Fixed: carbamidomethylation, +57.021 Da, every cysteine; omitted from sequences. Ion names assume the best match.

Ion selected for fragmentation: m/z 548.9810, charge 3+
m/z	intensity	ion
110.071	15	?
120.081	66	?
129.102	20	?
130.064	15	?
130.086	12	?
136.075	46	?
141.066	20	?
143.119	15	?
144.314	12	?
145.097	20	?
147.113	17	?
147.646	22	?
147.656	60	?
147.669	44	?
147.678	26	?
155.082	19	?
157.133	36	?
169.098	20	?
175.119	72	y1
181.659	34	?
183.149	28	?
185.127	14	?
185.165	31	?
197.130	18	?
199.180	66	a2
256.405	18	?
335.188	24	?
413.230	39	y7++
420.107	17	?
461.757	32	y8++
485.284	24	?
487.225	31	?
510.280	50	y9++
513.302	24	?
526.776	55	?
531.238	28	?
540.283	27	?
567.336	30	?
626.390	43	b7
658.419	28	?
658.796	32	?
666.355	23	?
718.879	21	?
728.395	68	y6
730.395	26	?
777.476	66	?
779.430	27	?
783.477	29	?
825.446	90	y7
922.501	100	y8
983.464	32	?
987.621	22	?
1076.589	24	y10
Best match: LIASALGPPPPDLVER, probability 90%
Molecular formula: C75H125N19O22
From protein: Putative monooxygenase Rv1533 (Rv1533, O06179)
Residues: 143-158
Residues whose order the peaks leave open: L1-L6, P11-E15

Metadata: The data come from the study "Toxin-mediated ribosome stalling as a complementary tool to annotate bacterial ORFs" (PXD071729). Biological source: Mycobacterium tuberculosis H37Rv. The peptides come from proteins digested with trypsin. MS instrument: Orbitrap Eclipse.